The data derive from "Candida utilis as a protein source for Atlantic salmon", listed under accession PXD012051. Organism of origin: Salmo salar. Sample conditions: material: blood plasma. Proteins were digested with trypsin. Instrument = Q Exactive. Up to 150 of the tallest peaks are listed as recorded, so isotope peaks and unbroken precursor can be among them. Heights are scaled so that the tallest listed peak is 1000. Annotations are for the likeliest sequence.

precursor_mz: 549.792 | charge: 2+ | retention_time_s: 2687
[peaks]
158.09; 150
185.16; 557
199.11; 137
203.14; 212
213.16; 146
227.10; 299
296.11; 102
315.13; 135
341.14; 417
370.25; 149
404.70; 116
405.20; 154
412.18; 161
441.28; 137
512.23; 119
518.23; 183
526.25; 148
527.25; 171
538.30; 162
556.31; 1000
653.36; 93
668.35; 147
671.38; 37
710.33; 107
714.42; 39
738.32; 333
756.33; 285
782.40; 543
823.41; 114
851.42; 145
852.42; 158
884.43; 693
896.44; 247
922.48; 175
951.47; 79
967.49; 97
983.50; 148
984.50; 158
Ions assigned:
m/z 203.14: y2
m/z 370.25: b3
m/z 441.28: b4
m/z 556.31: b5
m/z 653.36: b6
m/z 782.40: b7
m/z 896.44: b8
m/z 967.49: b9
m/z 526.25: y5-NH3
m/z 538.30: b5-H2O
m/z 315.13: int QAD
m/z 341.14: int PEN
Assignment: KIQADPENAI
Posterior probability: 99%
Mods: none; From protein: Phospholipid transfer protein-like (LOC106583677, A0A1S3P7R9); Position in protein: 477-486